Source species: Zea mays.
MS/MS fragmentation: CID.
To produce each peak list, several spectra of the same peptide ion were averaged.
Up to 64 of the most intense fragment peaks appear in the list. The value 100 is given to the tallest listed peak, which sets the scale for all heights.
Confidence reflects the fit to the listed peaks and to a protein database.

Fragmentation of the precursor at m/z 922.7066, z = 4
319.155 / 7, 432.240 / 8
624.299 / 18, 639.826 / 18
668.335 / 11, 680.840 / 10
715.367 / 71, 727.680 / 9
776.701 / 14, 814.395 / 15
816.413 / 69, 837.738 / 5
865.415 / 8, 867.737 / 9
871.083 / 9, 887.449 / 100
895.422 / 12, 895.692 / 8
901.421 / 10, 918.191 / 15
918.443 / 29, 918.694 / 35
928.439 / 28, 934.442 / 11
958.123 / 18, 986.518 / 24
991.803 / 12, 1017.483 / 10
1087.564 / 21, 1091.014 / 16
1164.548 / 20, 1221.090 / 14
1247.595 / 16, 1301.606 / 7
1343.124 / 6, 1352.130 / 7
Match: KHTAPGVLSMANAGPNTNGSQFFIC[Carbamidomethyl]TVATPWLDGK
Match probability: 90%
Next best: -
Mods: carbamidomethylation on C25
Matched intensity: 88%
Order taken from the database: K1-A13, P15-Q21, P30-W31, D33-K35
What each peak is:
319.155 / 7 <y3>, 432.240 / 8 <y4>
624.299 / 18 <y11++>, 639.826 / 18 <b13++>
668.335 / 11 <b14++>, 680.840 / 10 <y12++>
715.367 / 71 <y6>, 727.680 / 9 <b22+++>
776.701 / 14 <b23+++>, 814.395 / 15 <b24+++>
816.413 / 69 <y7>, 837.738 / 5 <?>
865.415 / 8 <?>, 867.737 / 9 <b25+++>
871.083 / 9 <?>, 887.449 / 100 <y8>
895.422 / 12 <?>, 895.692 / 8 <?>
901.421 / 10 <b26+++>, 918.191 / 15 <prec-H2O++++>
918.443 / 29 <prec-NH3++++>, 918.694 / 35 <prec-NH3++++ isotope>
928.439 / 28 <?>, 934.442 / 11 <b27+++>
958.123 / 18 <b28+++>, 986.518 / 24 <y9>
991.803 / 12 <b29+++>, 1017.483 / 10 <b21++>
1087.564 / 21 <y10>, 1091.014 / 16 <b22++>
1164.548 / 20 <b23++>, 1221.090 / 14 <b24++>
1247.595 / 16 <y11>, 1301.606 / 7 <?>
1343.124 / 6 <b26-NH3++>, 1352.130 / 7 <?>